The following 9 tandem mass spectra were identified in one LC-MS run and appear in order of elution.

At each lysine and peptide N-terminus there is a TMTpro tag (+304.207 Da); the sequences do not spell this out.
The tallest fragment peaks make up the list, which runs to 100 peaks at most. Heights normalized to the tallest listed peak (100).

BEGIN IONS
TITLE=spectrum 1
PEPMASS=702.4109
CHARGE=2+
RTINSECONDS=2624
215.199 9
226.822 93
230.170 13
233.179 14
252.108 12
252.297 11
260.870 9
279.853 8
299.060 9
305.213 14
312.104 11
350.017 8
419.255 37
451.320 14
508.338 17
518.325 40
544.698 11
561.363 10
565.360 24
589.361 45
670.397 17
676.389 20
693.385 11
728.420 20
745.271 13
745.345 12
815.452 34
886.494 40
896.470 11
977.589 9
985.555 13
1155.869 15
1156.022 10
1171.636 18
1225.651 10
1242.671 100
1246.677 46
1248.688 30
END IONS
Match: NVASYGGK - very high
Molecular formula: C50[13C]14H104N12[15N]4O18
Matched peaks:
305.213,whole tag
419.255,b1+
451.320,y1+
508.338,y2+
518.325,b2+
561.363,a3+
565.360,y3+
589.361,b3+
676.389,b4+
728.420,y4+
815.452,y5+
886.494,y6+
896.470,b6+
985.555,y7+

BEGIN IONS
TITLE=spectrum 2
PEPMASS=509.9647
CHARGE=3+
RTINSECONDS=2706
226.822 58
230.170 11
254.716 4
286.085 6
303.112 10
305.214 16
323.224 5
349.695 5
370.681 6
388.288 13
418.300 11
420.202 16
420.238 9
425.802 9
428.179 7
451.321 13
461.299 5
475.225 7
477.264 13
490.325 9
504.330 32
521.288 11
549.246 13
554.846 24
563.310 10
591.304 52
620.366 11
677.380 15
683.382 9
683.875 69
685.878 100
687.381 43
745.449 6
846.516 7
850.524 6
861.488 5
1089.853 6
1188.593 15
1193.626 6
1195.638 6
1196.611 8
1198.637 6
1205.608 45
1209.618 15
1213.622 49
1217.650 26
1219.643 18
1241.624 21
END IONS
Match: LKEEMNR - high
Molecular formula: C53[13C]14H116N14[15N]4O19S
Matched peaks:
305.214,whole tag
418.300,b1+
420.202,y3+
425.802,b2++
490.325,b3++
549.246,y4+
554.846,b4++
620.366,b5++
677.380,b6++

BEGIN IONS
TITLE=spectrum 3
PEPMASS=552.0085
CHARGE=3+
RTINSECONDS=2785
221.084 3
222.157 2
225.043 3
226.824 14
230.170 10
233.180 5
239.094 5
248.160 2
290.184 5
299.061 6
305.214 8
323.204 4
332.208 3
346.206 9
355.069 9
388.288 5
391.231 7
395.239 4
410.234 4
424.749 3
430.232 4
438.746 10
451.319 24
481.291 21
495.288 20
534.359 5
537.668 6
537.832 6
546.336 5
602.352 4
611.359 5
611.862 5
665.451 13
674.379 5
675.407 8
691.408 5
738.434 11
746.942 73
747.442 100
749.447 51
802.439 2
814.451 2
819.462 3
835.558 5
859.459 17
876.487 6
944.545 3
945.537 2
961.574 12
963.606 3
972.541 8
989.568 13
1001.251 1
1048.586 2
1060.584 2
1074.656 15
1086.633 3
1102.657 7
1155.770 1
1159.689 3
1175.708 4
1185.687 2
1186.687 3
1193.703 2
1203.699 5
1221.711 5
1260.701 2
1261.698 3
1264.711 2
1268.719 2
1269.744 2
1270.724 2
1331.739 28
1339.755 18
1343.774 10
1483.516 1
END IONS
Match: RTEQGLITK - very high
Molecular formula: C60[13C]14H130N16[15N]4O21
Matched peaks:
305.214,whole tag
346.206,b3++
410.234,b4++
430.232,b5-NH3++
438.746,b5++
451.319,y1+
495.288,b6++
534.359,y2-H2O+
537.832,y7-H2O++
546.336,precursor-NH3+++
602.352,b8++
665.451,y3+
674.379,b3-NH3+
691.408,b3+
802.439,b4-NH3+
819.462,b4+
835.558,y5+
859.459,b5-NH3+
876.487,b5+
961.574,a6+
963.606,y6+
972.541,b6-NH3+
989.568,b6+
1074.656,a7+
1102.657,b7+
1175.708,a8+
1185.687,b8-H2O+
1186.687,b8-H2O+ 13C
1193.703,y8+
1203.699,b8+

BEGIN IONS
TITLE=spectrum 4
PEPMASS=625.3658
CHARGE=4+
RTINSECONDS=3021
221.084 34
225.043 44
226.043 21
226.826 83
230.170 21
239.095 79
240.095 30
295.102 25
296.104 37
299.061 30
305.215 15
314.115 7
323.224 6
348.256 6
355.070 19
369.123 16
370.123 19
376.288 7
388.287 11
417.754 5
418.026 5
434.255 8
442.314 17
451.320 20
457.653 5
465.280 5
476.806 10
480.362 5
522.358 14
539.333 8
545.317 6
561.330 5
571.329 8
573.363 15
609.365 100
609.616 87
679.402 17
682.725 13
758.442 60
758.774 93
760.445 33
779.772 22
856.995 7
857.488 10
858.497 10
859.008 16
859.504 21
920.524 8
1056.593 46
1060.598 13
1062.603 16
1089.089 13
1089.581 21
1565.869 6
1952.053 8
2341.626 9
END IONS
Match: EGM[+15.9949]KAPDFDKK - high
Molecular formula: C87[13C]28H188N18[15N]8O31S
Matched peaks:
305.215,whole tag
434.255,b1+
442.314,y2++
451.320,y1+
571.329,b5++
573.363,y4++
609.365,precursor-CH4SO++++
609.616,precursor-CH4SO++++ 13C
679.402,y6++

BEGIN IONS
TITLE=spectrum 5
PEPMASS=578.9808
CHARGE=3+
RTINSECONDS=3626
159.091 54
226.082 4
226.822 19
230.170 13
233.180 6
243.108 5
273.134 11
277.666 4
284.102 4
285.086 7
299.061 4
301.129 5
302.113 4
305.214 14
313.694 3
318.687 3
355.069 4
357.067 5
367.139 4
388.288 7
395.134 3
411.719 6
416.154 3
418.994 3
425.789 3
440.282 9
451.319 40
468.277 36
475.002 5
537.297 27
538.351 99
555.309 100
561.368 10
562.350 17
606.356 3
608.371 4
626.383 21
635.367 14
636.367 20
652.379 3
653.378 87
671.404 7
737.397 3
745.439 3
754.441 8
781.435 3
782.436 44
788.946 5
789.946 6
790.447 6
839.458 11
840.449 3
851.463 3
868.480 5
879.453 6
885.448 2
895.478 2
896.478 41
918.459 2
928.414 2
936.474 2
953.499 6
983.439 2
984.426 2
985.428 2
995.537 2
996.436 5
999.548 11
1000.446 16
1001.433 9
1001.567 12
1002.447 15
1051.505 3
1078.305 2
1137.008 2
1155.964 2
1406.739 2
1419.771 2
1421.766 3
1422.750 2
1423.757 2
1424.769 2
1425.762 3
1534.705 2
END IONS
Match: YSVQNWDSK - very high
Molecular formula: C66[13C]14H121N15[15N]4O23
Matched peaks:
159.091,immonium W
243.108,internal QN
273.134,internal NW-CO
301.129,internal NW
302.113,internal WD
305.214,whole tag
411.719,y4-NH3++
416.154,internal NWD
440.282,a1+
451.319,y1+
468.277,b1+
537.297,b2-H2O+
538.351,y2+
555.309,b2+
626.383,a3+
635.367,y3-H2O+
636.367,b3-H2O+
653.378,y3+
754.441,a4+
782.436,b4+
839.458,y4+
868.480,a5+
879.453,b5-NH3+
896.478,b5+
936.474,y5-NH3+
953.499,y5+

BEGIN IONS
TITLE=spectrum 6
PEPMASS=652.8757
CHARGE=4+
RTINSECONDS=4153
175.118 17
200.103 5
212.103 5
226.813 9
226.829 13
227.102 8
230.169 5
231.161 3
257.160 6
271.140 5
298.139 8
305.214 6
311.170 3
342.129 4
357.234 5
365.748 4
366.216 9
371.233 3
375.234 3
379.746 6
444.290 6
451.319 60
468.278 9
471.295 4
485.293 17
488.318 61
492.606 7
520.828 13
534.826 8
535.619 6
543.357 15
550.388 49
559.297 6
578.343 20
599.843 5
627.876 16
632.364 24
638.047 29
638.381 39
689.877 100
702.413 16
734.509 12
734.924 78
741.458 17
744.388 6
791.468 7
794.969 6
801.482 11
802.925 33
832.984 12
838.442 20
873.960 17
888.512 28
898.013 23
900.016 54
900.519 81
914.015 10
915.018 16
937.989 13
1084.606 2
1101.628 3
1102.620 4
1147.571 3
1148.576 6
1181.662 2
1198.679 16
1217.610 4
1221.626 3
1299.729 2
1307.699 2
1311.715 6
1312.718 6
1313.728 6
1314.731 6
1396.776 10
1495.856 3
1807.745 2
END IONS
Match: YFESKDPEAAQALVK - very high
Molecular formula: C101[13C]21H193N21[15N]6O34
Matched peaks:
271.140,internal AAQ
298.139,internal PEA
305.214,whole tag
342.129,internal DPE
451.319,y1+
468.278,b1+
550.388,y2+
632.364,b5++
689.877,b6++
734.509,y4+
744.388,b3+
802.925,b8++
838.442,b9++
873.960,b10++
937.989,b11++

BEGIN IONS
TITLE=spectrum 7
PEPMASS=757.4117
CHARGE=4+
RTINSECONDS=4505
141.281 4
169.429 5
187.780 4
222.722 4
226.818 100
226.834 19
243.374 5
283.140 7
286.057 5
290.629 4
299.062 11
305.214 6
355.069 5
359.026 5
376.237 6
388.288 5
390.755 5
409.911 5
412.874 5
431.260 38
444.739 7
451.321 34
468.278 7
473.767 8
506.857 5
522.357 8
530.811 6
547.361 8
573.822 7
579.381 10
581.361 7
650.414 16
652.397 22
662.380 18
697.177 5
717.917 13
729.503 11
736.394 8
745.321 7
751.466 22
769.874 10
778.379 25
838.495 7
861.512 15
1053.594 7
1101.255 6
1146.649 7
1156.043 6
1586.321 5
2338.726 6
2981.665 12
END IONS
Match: YLAVSSQSDDNALVLPSTPGQQK - high
Molecular formula: C120[13C]14H218N30[15N]4O44
Matched peaks:
283.140,internal PGQ
305.214,whole tag
431.260,y5++
451.321,y1+
468.278,b1+
573.822,y8++
579.381,y2+
581.361,b2+
652.397,b3+
751.466,b4+
838.495,b5+
861.512,y5+
1053.594,b7+
1146.649,y8+

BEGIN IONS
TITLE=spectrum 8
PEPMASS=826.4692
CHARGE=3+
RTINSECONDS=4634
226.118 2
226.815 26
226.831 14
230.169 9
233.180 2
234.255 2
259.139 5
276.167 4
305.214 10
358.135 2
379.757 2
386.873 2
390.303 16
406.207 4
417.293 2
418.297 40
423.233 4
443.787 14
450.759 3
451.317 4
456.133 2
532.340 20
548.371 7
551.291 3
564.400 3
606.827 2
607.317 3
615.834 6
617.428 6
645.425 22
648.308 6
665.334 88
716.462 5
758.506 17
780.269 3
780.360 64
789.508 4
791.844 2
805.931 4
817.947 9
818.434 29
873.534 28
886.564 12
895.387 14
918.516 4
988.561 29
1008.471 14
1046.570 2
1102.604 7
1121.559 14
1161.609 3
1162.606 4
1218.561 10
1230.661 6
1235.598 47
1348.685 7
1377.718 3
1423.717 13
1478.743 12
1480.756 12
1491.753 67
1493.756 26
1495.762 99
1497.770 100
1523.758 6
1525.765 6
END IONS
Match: LQDGSIQDVAM[+15.9949]IPPQIK - high
Molecular formula: C97[13C]14H187N23[15N]4O33S
Matched peaks:
305.214,whole tag
390.303,a1+
418.297,b1+
443.787,y5++
451.317,y1+
564.400,y2+
789.508,y4+
886.564,y5+
918.516,b6+
1046.570,b7+
1161.609,b8+
1478.743,b11+
Another precursor seems to contribute: INLLDDNQFTR (2+), giving y2+ 276.167, y3+ 423.233, b2+ 532.340, y4+ 551.291, b3+ 645.425, y5+ 665.334, b4+ 758.506, y6+ 780.360, b5+ 873.534, y7+ 895.387, b6+ 988.561, y8+ 1008.471, b7+ 1102.604, y9+ 1121.559, b8+ 1230.661, y10+ 1235.598, b9+ 1377.718

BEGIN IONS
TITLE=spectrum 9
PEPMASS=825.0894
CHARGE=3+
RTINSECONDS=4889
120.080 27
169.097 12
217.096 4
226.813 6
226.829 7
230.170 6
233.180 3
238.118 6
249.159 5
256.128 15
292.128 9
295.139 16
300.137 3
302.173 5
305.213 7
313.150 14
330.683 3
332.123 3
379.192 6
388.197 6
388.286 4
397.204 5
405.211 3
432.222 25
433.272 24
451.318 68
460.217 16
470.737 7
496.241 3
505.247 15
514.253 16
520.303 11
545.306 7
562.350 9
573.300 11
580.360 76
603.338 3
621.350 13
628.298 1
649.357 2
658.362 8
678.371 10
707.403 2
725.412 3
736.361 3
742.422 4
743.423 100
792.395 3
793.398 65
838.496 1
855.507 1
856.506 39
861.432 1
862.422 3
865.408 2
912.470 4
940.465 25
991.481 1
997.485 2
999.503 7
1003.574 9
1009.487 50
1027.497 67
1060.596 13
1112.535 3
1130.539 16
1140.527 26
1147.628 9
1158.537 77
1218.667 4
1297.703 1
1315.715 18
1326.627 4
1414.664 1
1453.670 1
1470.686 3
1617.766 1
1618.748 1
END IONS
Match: QSTGDFSMPASGFLYEK - very high
Molecular formula: C99[13C]14H171N21[15N]4O34S
Matched peaks:
120.080,immonium F
169.097,internal PA
238.118,internal PAS-H2O
256.128,internal PAS
292.128,internal SGF
300.137,internal MPA
305.213,whole tag
313.150,internal PASG
405.211,internal SGFL
433.272,b1+
451.318,y1+
460.217,internal PASGF
520.303,b2+
562.350,y2-H2O+
573.300,internal PASGFL
580.360,y2+
603.338,b3-H2O+
621.350,b3+
649.357,y9-H2O++
658.362,y9++
678.371,b4+
725.412,y3-H2O+
743.423,y3+
793.398,b5+
838.496,y4-H2O+
856.506,y4+
912.470,a6+
940.465,b6+
999.503,a7+
1003.574,y5+
1009.487,b7-H2O+
1027.497,b7+
1060.596,y6+
1130.539,a8+
1140.527,b8-H2O+
1147.628,y7+
1158.537,b8+
1218.667,y8+
1297.703,y9-H2O+
1315.715,y9+
1326.627,b10+
1470.686,b12+

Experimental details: Taxon: Bdellovibrio bacteriovorus HD100. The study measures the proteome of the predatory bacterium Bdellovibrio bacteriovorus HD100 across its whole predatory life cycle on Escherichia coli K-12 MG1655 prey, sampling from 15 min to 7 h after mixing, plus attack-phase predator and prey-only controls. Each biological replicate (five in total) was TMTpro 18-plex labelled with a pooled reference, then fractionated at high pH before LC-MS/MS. The sample: strain: HD100 and K-12 MG1655; material: cell pellet; genotype: wild type; medium: Ca/HEPES buffer. Proteins were cut into peptides with trypsin. The measurements were made on Orbitrap Fusion Lumos.